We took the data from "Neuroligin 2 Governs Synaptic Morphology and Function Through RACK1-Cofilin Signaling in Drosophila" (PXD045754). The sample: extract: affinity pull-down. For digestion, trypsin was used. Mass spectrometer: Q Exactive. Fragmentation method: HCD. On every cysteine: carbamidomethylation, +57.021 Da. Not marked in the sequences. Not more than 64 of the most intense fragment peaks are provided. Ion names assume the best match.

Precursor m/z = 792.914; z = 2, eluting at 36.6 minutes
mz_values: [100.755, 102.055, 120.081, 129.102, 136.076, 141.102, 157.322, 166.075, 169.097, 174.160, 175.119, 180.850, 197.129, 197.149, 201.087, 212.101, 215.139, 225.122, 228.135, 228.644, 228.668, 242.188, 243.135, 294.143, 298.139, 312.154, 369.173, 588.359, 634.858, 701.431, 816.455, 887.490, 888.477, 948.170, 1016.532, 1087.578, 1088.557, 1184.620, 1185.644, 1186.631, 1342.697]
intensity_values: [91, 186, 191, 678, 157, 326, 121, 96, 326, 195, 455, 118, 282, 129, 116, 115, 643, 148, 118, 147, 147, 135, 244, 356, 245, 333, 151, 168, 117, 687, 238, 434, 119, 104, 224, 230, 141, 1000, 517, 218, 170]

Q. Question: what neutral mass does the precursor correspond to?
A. Neutral mass = 2 × (m/z − 1.00728) = 1583.813 Da.

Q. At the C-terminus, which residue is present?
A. Arginine, R.

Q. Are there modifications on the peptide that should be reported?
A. None to report.

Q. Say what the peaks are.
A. {"102.055": "a1", "141.102": "internal-AP-CO", "169.097": "internal-AP", "175.119": "y1", "201.087": "internal-AE", "215.139": "a2", "225.122": "b2-H2O", "243.135": "b2", "298.139": "internal-PAE", "312.154": "b3-H2O", "701.431": "y6", "816.455": "y7", "887.490": "y8", "1016.532": "y9", "1087.578": "y10", "1184.620": "y11", "1342.697": "y13"}

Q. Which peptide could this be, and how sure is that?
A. ELSAPAEADLGEVKR 0.99

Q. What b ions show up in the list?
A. b2.

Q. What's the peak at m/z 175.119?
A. m/z 175.119 = y1; the last residue (R), charge 1+.

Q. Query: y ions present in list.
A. y1, y6, y7, y8, y9, y10, y11 and y13.